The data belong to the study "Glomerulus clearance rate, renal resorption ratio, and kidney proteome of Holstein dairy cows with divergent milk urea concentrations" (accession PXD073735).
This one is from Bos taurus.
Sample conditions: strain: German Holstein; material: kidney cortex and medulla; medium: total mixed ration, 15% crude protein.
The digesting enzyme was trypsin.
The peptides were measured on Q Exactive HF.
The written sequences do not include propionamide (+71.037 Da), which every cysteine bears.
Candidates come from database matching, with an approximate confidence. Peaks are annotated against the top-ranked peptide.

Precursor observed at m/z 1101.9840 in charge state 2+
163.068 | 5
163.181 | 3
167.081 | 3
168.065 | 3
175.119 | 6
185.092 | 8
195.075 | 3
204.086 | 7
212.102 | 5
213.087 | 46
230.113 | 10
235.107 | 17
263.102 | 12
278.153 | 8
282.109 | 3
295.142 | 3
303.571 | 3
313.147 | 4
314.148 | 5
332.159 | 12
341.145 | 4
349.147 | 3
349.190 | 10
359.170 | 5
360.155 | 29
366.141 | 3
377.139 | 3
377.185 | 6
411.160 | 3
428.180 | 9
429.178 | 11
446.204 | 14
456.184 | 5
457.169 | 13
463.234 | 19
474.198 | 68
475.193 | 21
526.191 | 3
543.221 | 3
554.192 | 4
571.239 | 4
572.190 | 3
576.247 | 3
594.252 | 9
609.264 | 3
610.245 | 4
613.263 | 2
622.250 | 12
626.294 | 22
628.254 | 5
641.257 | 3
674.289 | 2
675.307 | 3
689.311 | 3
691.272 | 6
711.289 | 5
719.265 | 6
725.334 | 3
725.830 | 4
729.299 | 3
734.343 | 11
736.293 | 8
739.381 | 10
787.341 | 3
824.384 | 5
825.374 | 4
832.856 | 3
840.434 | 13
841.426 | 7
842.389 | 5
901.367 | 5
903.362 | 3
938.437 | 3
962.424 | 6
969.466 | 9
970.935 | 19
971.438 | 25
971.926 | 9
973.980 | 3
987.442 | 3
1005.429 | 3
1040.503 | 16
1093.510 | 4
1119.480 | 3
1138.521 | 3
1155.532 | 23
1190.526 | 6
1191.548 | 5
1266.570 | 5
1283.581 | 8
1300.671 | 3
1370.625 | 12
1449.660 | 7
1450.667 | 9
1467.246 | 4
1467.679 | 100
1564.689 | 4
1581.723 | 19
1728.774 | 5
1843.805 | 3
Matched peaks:
278.153 y(2)
349.190 y(3)
463.234 y(4)
626.294 y(5)
739.381 y(6)
840.434 y(7)
969.466 y(8)
1040.503 y(9)
1155.532 y(10)
1283.581 y(11)
1370.625 y(12)
1467.679 y(13)
734.343 y(13)++
1581.723 y(14)
1728.774 y(15)
1843.805 y(16)
970.935 y(17)++
263.102 b(2)
360.155 b(3)
622.250 b(5)
736.293 b(6)
446.204 y(4)-NH3
609.264 y(5)-NH3
1138.521 y(10)-NH3
1266.570 y(11)-NH3
1449.660 y(13)-H2O
1450.667 y(13)-NH3
725.334 y(13)-H2O++
725.830 y(13)-NH3++
1564.689 y(14)-NH3
962.424 y(17)-NH3++
457.169 b(4)-H2O
719.265 b(6)-NH3
903.362 b(8)-NH3
235.107 a(2)
332.159 a(3)
594.252 a(5)
167.081 internal PS-H2O
185.092 internal PS
212.102 internal NP
213.087 internal PD
295.142 internal PSQ-H2O
313.147 internal PSQ
349.147 internal YNA
359.170 internal FNP
428.180 internal PSQD
474.198 internal PDFN
628.254 internal PSQDAE
971.438 y(17)++ 13C
Top hit: DFPDFNPSQDAETLYNAMK - 0.99
Formula: C97H139N23O34S; Error: -1.9 ppm; Explained intensity: 74%; Bonds covered: 16 of 18; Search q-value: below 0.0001; Protein: Annexin A6 (ANXA6, P79134); Location: 16-34; Taxon: Bos taurus; Order not shown by the fragments: D1-F2, M18-K19